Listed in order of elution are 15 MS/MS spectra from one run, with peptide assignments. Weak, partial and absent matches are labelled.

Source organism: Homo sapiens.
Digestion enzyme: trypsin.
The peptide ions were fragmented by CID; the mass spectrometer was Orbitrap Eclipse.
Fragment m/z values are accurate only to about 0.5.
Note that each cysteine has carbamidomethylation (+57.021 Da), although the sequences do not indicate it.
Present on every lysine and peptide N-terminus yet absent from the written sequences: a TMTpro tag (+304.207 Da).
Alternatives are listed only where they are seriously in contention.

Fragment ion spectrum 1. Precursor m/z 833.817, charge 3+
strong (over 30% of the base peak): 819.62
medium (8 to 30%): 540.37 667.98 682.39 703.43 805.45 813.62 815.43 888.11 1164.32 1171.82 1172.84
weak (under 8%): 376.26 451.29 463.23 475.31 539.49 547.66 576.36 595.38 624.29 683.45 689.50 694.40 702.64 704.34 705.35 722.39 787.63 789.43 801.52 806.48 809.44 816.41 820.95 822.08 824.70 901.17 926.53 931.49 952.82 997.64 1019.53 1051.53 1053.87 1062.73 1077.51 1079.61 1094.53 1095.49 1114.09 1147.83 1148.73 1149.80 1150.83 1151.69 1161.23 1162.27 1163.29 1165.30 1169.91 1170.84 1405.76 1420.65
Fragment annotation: 451.29 = y1+, 595.38 = y3+, 682.39 = y4+, 926.53 = y6+, 997.64 = y7+, 1094.53 = y8+, 1420.65 = y12+, 376.26 = b1+, 463.23 = b2+, 1079.61 = b5+, 540.37 = b5++, 667.98 = b8++, 1405.76 = b9+, 703.43 = b9++, 787.63 = b11++, 683.45 = y4+ iso1, 1095.49 = y8+ iso1
Proposed peptide: ASPSKPASAPASR(+0.98)SGSK
Est. probability: 90%
PTMs: citrullination on R13
Bonds covered: 10 of 16
Neutral mass: 2498.429 Da

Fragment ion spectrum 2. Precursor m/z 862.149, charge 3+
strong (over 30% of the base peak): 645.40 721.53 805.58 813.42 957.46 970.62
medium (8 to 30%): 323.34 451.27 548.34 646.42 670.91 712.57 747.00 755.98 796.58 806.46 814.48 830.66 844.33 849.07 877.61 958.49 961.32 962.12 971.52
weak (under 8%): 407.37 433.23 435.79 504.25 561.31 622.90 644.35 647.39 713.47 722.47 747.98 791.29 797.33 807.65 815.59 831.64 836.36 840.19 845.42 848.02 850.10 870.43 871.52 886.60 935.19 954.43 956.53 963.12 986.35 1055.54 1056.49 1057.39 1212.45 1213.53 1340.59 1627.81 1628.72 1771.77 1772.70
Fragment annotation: 451.27 = y1+, 548.34 = y2+, 645.40 = y3+, 323.34 = y3++, 813.42 = y5+, 407.37 = y5++, 870.43 = y6+, 435.79 = y6++, 957.46 = y7+, 622.90 = y10++, 504.25 = b2+, 561.31 = b3+, 954.43 = b7+, 1055.54 = b8+, 1340.59 = b10+, 670.91 = b10++, 721.53 = b11++, 1627.81 = b13+, 1771.77 = b15+, 886.60 = b15++, 935.19 = b16++, 970.62 = b17++, 755.98 = b12-H2O++, 805.58 = b13-H2O++, 849.07 = b14-H2O++, 877.61 = b15-H2O++, 646.42 = y3+ iso1, 958.49 = y7+ iso1, 1628.72 = b13+ iso1, 1772.70 = b15+ iso1
Proposed peptide: QAGPPQATR(+0.98)QTSVSGPAPPK
Est. probability: 90%
PTMs: citrullination on R9
Bonds covered: 13 of 19
Neutral mass: 2583.425 Da

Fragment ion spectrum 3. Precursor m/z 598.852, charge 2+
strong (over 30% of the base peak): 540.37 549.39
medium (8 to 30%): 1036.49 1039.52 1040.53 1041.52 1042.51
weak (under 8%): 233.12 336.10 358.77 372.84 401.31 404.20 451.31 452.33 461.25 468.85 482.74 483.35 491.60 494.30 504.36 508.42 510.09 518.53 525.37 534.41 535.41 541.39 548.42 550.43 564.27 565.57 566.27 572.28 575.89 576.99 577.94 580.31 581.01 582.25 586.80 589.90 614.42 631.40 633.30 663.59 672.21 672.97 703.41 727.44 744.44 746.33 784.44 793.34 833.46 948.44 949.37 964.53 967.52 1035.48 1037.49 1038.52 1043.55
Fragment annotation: 233.12 = y2+, 566.27 = y5+, 461.25 = b1+, 964.53 = b6+, 540.37 = b7++, 548.42 = y5-H2O+, 614.42 = b3-NH3+, 727.44 = b4-NH3+, 784.44 = b5-NH3+, 589.90 = prec-H2O++
Proposed peptide: RGIIGYDV
Est. probability: 85%
PTMs: only the fixed ones
Bonds covered: 4 of 7
Neutral mass: 1195.689 Da

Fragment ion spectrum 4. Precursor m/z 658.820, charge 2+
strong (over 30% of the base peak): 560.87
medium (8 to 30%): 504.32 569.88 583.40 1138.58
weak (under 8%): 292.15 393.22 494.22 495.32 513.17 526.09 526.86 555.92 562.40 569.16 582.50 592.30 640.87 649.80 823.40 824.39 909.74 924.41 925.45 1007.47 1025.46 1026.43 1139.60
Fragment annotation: 292.15 = y2+, 393.22 = y3+, 494.22 = y4+, 823.40 = b4+, 924.41 = b5+, 1025.46 = b6+, 1138.58 = b7+, 1007.47 = b6-H2O+, 824.39 = b4+ iso1, 925.45 = b5+ iso1, 1026.43 = b6+ iso1, 1139.60 = b7+ iso1
Proposed peptide: NCMLTTIC
Est. probability: 99%
PTMs: only the fixed ones
Bonds covered: 4 of 7
Neutral mass: 1315.625 Da
Specificity: one end was not made by the enzyme

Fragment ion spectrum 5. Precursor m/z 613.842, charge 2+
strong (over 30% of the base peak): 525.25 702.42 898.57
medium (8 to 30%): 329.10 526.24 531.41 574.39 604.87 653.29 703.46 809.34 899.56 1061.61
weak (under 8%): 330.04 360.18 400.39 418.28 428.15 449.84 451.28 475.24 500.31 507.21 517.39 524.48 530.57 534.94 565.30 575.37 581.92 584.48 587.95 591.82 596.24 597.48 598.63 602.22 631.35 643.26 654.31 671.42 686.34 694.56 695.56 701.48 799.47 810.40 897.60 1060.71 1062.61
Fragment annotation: 329.10 = y2+, 525.25 = y4+, 596.24 = y5+, 653.29 = y6+, 809.34 = y8+, 418.28 = b1+, 574.39 = b3+, 631.35 = b4+, 702.42 = b5+, 898.57 = b7+, 1061.61 = b8+, 604.87 = prec-H2O++, 526.24 = y4+ iso1, 575.37 = b3+ iso1, 654.31 = y6+ iso1, 703.46 = b5+ iso1, 810.40 = y8+ iso1, 899.56 = b7+ iso1, 1062.61 = b8+ iso1
Proposed peptide: IGVGAPVYM(+15.99)
Est. probability: 99%
PTMs: oxidation on M9
Bonds covered: 6 of 8
Neutral mass: 1225.669 Da
Specificity: one end was not made by the enzyme

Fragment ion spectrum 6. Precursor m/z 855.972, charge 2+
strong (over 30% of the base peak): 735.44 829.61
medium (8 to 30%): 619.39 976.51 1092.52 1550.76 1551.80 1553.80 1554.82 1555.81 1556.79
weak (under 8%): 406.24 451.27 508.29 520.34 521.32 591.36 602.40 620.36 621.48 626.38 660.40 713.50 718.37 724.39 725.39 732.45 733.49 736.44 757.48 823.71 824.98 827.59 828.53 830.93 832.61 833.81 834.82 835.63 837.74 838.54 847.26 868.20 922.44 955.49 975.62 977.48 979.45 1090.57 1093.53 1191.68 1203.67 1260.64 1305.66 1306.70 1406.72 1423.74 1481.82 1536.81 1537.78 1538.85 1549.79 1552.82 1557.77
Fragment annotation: 451.27 = y3+, 508.29 = y4+, 621.48 = y5+, 735.44 = y6+, 979.45 = y8+, 1092.52 = y9+, 1191.68 = y10+, 1305.66 = y11+, 406.24 = b1+, 520.34 = b2+, 619.39 = b3+, 732.45 = b4+, 976.51 = b6+, 1090.57 = b7+, 1203.67 = b8+, 1260.64 = b9+, 1423.74 = b10+, 1536.81 = b11+, 718.37 = y6-NH3+, 602.40 = b3-NH3+, 1406.72 = b10-NH3+, 591.36 = a3+, 620.36 = b3+ iso1, 733.49 = b4+ iso1, 736.44 = y6+ iso1, 977.48 = b6+ iso1, 1093.53 = y9+ iso1, 1306.70 = y11+ iso1, 1537.78 = b11+ iso1
Proposed peptide: TNVLEDNIGYLR
Est. probability: 99%
PTMs: only the fixed ones
Bonds covered: 10 of 11
Neutral mass: 1709.929 Da
Specificity: one end was not made by the enzyme

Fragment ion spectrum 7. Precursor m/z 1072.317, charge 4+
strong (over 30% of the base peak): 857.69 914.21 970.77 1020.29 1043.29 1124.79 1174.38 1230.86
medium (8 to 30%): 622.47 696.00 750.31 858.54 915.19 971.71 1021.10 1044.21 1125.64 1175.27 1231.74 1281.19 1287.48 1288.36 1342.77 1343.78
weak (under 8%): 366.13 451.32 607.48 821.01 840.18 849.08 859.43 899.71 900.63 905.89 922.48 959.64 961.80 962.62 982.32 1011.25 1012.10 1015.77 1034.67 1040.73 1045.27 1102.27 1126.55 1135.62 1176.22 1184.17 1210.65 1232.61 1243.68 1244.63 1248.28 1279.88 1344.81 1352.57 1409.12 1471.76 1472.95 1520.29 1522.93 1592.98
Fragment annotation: 451.32 = y1+, 607.48 = y3+, 1043.29 = y13++, 1124.79 = y14++, 1174.38 = y15++, 1230.86 = y16++, 1287.48 = y17++, 1472.95 = y20++, 1243.68 = b9+, 622.47 = b9++, 1342.77 = b10+, 857.69 = b13++, 914.21 = b14++, 970.77 = b15++, 1020.29 = b16++, 1011.25 = b16-H2O++, 1244.63 = b9+ iso1, 1343.78 = b10+ iso1
Proposed peptide: SLGPNQENVVQNEIIVYPENTEDNMKN(+0.98)GVK
Est. probability: 60%
Other candidates: SLGPNQENVVQNEIIVYPEN(+0.98)TEDNMKNGVK (10%); SLGPNQENVVQNEIIVYPENTEDN(+0.98)MKNGVK (10%)
Same sequence; the site is what is uncertain.
Neutral mass: 4285.239 Da

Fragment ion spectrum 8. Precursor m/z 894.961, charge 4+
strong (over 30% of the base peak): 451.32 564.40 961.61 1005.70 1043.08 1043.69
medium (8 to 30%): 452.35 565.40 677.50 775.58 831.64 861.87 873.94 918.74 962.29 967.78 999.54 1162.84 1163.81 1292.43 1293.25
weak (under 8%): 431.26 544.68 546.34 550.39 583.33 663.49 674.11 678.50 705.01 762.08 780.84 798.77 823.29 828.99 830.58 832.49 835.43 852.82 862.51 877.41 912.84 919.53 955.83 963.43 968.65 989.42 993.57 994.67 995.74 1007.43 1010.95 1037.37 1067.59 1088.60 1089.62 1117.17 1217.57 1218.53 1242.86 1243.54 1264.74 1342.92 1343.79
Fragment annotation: 451.32 = y1+, 564.40 = y2+, 677.50 = y3+, 994.67 = y6+, 989.42 = b6+, 1088.60 = b7+, 1217.57 = b8+, 831.64 = b12++, 1162.84 = b15++, 1292.43 = b17++, 962.29 = y20-H2O+++, 961.61 = a6+, 452.35 = y1+ iso1, 565.40 = y2+ iso1, 678.50 = y3+ iso1, 995.74 = y6+ iso1, 1089.62 = b7+ iso1
Proposed peptide: PSWADQVEEEGEDDKCVTSELLK
Est. probability: 99%
PTMs: only the fixed ones
Bonds covered: 9 of 22
Neutral mass: 3575.815 Da

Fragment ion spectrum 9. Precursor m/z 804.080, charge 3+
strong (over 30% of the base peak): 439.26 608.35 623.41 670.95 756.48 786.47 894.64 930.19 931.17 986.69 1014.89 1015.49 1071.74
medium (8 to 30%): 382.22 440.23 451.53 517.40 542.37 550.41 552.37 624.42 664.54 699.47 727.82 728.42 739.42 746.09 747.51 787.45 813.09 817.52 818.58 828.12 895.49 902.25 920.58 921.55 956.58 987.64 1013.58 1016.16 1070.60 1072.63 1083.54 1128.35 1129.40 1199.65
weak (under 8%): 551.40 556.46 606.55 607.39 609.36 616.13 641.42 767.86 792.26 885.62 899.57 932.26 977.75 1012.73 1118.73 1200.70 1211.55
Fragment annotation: 382.22 = y3+, 439.26 = y4+, 552.37 = y5+, 623.41 = y6+, 786.47 = y7+, 899.57 = y8+, 956.58 = y9+, 1013.58 = y10+, 1070.60 = y11+, 1199.65 = y12+, 664.54 = y13++, 746.09 = y14++, 902.25 = y18++, 608.35 = b3+, 920.58 = b7+, 1083.54 = b8+, 1211.55 = b9+, 670.95 = b10++, 699.47 = b11++, 727.82 = b12++, 756.48 = b13++, 813.09 = b14++, 894.64 = b15++, 930.19 = b16++, 986.69 = b17++, 1014.89 = b18++, 1071.74 = b19++, 1128.35 = b20++, 747.51 = b13-H2O++, 885.62 = b15-H2O++, 440.23 = y4+ iso1, 609.36 = b3+ iso1, 624.42 = y6+ iso1, 787.45 = y7+ iso1, 921.55 = b7+ iso1, 1200.70 = y12+ iso1
Proposed peptide: DTSPGSAYQEGGGLYALGLIH
Est. probability: 99%
PTMs: only the fixed ones
Bonds covered: 15 of 20
Neutral mass: 2409.218 Da
Specificity: one end was not made by the enzyme

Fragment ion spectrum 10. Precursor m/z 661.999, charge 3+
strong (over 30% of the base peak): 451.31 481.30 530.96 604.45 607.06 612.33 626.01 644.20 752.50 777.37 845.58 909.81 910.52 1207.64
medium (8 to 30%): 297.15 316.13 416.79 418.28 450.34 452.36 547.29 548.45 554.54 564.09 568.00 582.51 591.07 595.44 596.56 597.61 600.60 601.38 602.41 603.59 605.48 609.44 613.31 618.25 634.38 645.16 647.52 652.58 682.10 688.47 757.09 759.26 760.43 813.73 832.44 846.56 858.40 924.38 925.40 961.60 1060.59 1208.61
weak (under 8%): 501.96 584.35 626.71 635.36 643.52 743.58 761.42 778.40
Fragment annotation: 777.37 = y6+, 924.38 = y7+, 418.28 = b1+, 647.52 = b4+, 761.42 = b5+, 832.44 = b6+, 961.60 = b7+, 1060.59 = b8+, 530.96 = b8++, 1207.64 = b9+, 604.45 = b9++, 688.47 = b11++, 752.50 = b12++, 845.58 = b13++, 909.81 = b14++, 595.44 = b9-H2O++, 481.30 = y3+ or b7++, 778.40 = y6+ iso1, 925.40 = y7+ iso1, 1208.61 = b9+ iso1
Proposed peptide: IAGTNAEVM(+15.99)PAQWEF
Est. probability: 99%
PTMs: oxidation on M9
Bonds covered: 11 of 14
Neutral mass: 1982.975 Da
Specificity: one end was not made by the enzyme

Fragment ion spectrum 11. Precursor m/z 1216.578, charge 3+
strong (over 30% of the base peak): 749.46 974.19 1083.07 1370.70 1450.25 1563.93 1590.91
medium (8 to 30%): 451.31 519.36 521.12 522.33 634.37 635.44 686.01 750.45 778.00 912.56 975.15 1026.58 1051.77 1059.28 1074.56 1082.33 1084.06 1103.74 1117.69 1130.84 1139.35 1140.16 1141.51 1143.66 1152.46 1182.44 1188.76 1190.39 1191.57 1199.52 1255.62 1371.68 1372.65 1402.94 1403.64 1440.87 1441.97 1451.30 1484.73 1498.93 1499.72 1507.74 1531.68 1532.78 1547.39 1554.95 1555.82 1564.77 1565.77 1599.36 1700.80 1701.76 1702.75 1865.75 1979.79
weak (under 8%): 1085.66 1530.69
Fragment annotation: 451.31 = y1+, 522.33 = y2+, 635.44 = y3+, 749.46 = y4+, 912.56 = y5+, 1026.58 = y6+, 1141.51 = y7+, 1371.68 = y9+, 1484.73 = y10+, 1555.82 = y11+, 974.19 = y14++, 1507.74 = y23++, 519.36 = b2+, 634.37 = b3+, 1370.70 = b9+, 1530.69 = b10+, 1700.80 = b12+, 1450.25 = b22++, 1563.93 = b24++, 1599.36 = b25++, 1139.35 = b17++ or y17++, 750.45 = y4+ iso1, 1372.65 = y9+ iso1, 1701.76 = b12+ iso1
Proposed peptide: TLDPDDM(+15.99)VYCGIYDNALDN(+0.98)DNYNLAK
Est. probability: 40%
Other candidates: TLDPDDM(+15.99)VYCGIYDN(+0.98)ALDNDNYNLAK (10%)
Same sequence; the site is what is uncertain.
Neutral mass: 3646.712 Da

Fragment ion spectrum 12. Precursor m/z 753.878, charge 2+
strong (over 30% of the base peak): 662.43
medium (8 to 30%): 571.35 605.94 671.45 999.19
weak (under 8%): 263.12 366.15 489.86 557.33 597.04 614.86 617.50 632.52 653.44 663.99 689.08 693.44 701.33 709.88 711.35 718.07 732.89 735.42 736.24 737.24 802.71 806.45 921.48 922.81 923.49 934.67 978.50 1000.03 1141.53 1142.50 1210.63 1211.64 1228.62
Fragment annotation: 806.45 = b4+, 921.48 = b5+, 978.50 = b6+, 1141.53 = b7+, 1228.62 = b8+, 1210.63 = b8-H2O+, 1142.50 = b7+ iso1
Proposed peptide: EMQLDGYSIF
Est. probability: 90%
PTMs: only the fixed ones
Bonds covered: 5 of 9
Neutral mass: 1505.741 Da
Specificity: one end was not made by the enzyme

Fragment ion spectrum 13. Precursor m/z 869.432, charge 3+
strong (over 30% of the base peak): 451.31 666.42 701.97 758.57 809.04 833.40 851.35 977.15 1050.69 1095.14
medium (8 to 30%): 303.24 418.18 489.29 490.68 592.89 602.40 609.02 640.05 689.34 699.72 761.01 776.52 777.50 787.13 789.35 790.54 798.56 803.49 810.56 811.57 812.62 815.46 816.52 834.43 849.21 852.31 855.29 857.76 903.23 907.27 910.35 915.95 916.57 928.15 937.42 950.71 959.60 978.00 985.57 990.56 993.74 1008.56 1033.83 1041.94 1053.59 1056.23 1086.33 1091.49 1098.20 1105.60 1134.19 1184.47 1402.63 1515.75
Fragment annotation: 303.24 = y2+, 418.18 = y3+, 489.29 = y4+, 602.40 = y5+, 689.34 = y6+, 776.52 = y7+, 833.40 = y8+, 990.56 = y9+, 1091.49 = y10+, 1053.59 = b6+, 1184.47 = b7+, 666.42 = b8++, 1402.63 = b9+, 701.97 = b9++, 1515.75 = b10+, 758.57 = b10++, 809.04 = b11++, 915.95 = b13++, 959.60 = b14++, 815.46 = y8-H2O+, 1050.69 = b16-H2O++, 1095.14 = y19++ or b17++, 834.43 = y8+ iso1
Proposed peptide: LEDEFDMFALTR(+0.98)GSSLADQR
Est. probability: 90%
PTMs: citrullination on R12
Bonds covered: 13 of 19
Neutral mass: 2605.274 Da

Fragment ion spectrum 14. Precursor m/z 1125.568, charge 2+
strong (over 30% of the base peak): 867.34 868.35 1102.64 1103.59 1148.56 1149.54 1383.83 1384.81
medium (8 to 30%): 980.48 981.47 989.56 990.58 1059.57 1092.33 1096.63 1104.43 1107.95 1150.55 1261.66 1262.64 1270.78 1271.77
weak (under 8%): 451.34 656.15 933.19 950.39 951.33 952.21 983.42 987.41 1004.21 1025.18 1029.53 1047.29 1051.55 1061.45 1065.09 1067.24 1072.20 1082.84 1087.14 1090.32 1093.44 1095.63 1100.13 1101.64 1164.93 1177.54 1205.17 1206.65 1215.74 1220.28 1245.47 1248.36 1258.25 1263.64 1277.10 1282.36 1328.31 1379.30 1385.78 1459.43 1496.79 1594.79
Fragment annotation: 656.15 = y5+, 867.34 = y7+, 980.48 = y8+, 1051.55 = y9+, 1148.56 = y10+, 1261.66 = y11+, 989.56 = b6+, 1102.64 = b7+, 1270.78 = b9+, 1383.83 = b10+, 1594.79 = b12+, 868.35 = y7+ iso1, 990.58 = b6+ iso1, 1103.59 = b7+ iso1, 1149.54 = y10+ iso1, 1271.77 = b9+ iso1, 1384.81 = b10+ iso1
Proposed peptide: ENVQDVLPALPNPDDYF
Est. probability: 85%
PTMs: only the fixed ones
Bonds covered: 6 of 16
Neutral mass: 2249.121 Da
Specificity: one end was not made by the enzyme

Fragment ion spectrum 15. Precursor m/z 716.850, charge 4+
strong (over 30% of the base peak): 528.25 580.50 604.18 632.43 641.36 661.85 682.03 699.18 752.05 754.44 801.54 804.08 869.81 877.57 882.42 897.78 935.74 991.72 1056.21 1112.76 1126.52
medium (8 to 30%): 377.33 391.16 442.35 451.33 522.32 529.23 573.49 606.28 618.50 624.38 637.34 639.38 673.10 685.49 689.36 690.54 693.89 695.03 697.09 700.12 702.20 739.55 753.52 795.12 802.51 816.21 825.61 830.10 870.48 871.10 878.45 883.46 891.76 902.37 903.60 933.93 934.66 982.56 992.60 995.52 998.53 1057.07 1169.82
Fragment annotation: 391.16 = y3+, 528.25 = y4+, 641.36 = y5+, 754.44 = y6+, 883.46 = y7+, 998.53 = y8+, 752.05 = y12++, 801.54 = y13++, 869.81 = y14++, 580.50 = y14+++, 935.74 = y15++, 661.85 = y16+++, 606.28 = b3+, 882.42 = b5+, 995.52 = b6+, 1126.52 = b7+, 632.43 = b8++, 682.03 = b9++, 739.55 = b10++, 804.08 = b11++, 877.57 = b12++, 933.93 = b13++, 991.72 = b14++, 1056.21 = b15++, 1112.76 = b16++, 897.78 = b20+++, 982.56 = b14-H2O++, 529.23 = y4+ iso1
Proposed peptide: N(+0.98)GEFELMHVDEFIDELLHSER
Est. probability: 95%
PTMs: deamidation on N1
Bonds covered: 16 of 20
Neutral mass: 2863.371 Da